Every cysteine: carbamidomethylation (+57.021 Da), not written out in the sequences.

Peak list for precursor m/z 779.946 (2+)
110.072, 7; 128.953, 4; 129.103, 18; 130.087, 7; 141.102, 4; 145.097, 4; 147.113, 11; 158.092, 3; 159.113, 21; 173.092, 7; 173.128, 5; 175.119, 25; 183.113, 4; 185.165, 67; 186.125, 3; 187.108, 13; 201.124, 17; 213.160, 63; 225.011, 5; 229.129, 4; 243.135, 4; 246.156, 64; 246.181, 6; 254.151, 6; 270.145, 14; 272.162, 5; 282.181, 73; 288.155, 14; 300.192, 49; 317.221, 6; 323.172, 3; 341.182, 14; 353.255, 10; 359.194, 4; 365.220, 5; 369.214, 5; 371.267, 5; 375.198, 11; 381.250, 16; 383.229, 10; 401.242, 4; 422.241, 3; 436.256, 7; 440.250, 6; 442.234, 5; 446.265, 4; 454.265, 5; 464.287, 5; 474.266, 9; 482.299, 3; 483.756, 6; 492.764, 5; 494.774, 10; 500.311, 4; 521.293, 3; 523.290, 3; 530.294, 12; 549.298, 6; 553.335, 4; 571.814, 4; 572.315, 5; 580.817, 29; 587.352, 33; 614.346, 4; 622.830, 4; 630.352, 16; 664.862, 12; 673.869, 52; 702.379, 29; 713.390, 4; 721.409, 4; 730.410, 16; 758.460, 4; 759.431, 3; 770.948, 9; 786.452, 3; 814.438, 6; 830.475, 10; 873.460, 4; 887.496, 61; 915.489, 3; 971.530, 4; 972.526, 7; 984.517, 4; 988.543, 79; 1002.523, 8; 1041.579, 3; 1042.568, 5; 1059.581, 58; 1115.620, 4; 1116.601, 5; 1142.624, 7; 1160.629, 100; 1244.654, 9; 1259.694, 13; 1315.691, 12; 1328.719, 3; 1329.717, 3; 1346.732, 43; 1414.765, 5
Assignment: VLSVTATGKDLVEAR
Certainty: 99%
Close rivals: none
Intensity explained: 80%
Bond coverage: 14 of 14
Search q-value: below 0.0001
Taxon: Streptomyces peucetius
Observed mass: 1557.877 Da
Order not fixed by the main ion series: none
Peak identities: 175.119 y1, 246.156 y2, 375.198 y3, 474.266 y4, 587.352 y5, 702.379 y6, 830.475 y7, 887.496 y8, 988.543 y9, 494.774 y9++, 1059.581 y10, 530.294 y10++, 1160.629 y11, 580.817 y11++, 1259.694 y12, 630.352 y12++, 1346.732 y13, 673.869 y13++, 730.410 y14++, 213.160 b2, 300.192 b3, 500.311 b5, 158.092 y1-NH3, 229.129 y2-NH3, 1041.579 y10-H2O, 521.293 y10-H2O++, 1142.624 y11-H2O, 571.814 y11-H2O++, 1328.719 y13-H2O, 664.862 y13-H2O++, 721.409 y14-H2O++, 282.181 b3-H2O, 381.250 b4-H2O, 482.299 b5-H2O, 553.335 b6-H2O, 185.165 a2, 145.097 internal TA-CO, 159.113 internal SV-CO, 173.092 internal TA, 173.128 internal LS-CO, 183.113 internal LS-H2O, 186.125 internal GK, 187.108 internal SV, 201.124 internal LS, 254.151 internal VTA-H2O, 270.145 internal SVT-H2O, 272.162 internal VTA, 288.155 internal SVT, 359.194 internal SVTA, 401.242 internal LSVT, 572.315 y11-H2O++ M+1, 1329.717 y13-H2O M+1

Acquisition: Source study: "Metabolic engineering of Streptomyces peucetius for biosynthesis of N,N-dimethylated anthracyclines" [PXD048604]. The material is from Streptomyces peucetius subsp. caesius. The digest was prepared with trypsin. Acquired on Q Exactive HF with HCD.